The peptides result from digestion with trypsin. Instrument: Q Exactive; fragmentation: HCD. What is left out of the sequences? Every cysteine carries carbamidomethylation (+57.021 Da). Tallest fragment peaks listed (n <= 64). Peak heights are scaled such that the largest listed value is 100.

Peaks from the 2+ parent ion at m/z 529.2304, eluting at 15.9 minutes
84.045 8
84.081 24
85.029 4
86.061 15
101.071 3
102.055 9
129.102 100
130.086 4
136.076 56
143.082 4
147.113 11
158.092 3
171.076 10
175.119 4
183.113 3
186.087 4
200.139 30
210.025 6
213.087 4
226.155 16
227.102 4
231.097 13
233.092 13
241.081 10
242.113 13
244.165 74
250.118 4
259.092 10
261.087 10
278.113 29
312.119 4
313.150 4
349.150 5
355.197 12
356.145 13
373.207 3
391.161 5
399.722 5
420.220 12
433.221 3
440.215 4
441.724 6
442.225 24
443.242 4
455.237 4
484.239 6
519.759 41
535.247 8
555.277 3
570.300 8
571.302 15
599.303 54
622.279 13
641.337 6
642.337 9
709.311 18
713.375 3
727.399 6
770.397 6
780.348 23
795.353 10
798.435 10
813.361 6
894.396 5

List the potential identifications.
YNASSDSSAR
Posterior probability: 0.99

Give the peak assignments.
175.119 = y1, 420.220 = y4, 535.247 = y5, 622.279 = y6, 709.311 = y7, 780.348 = y8, 894.396 = y9, 278.113 = b2, 349.150 = b3, 158.092 = y1-NH3, 261.087 = b2-NH3, 250.118 = a2, 136.076 = imm Y

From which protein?
Uncharacterized protein (PLOB_00019254, A0ABN8RFH2), residues 184 to 193 (shared; other genes: 2).

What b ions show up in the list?
b2 and b3.